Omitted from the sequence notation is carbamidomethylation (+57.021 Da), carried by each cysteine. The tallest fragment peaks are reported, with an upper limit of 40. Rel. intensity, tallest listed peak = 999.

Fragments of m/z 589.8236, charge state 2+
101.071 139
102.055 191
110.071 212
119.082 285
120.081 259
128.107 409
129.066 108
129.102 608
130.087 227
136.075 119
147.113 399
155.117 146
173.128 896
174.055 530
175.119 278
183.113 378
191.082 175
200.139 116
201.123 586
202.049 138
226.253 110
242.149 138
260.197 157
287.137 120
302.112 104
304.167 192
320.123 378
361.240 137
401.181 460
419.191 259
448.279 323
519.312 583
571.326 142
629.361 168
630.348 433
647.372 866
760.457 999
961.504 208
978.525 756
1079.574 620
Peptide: VTW(diox)IQASTLK (fairly confident)
Chemical formula: C53H87N13O17 | Calculated monoisotopic mass: 1177.6343 Da | Error: -1.4 ppm | Explained intensity: 74% | Bond coverage: 9 of 9 | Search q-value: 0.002 | Source protein: Xanthine dehydrogenase/oxidase (XDH, P47989) | Species: Homo sapiens | Neutral mass: 1177.633 Da
What each peak is:
147.11 → y1
260.20 → y2
361.24 → y3
448.28 → y4
519.31 → y5
647.37 → y6
760.46 → y7
978.53 → y8
1079.57 → y9
201.12 → b2
419.19 → b3
129.10 → y1-H2O
130.09 → y1-NH3
629.36 → y6-H2O
630.35 → y6-NH3
961.50 → y8-NH3
183.11 → b2-H2O
401.18 → b3-H2O
173.13 → a2
242.15 → int IQ
287.14 → int QAS
302.11 → int TW(diox)-H2O
320.12 → int TW(diox)
101.07 → immonium Q

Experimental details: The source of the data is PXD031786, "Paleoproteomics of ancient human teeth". The sample was prepared from Homo sapiens. Proteins were proteolysed with trypsin. Spectra were acquired on Orbitrap Exploris 480.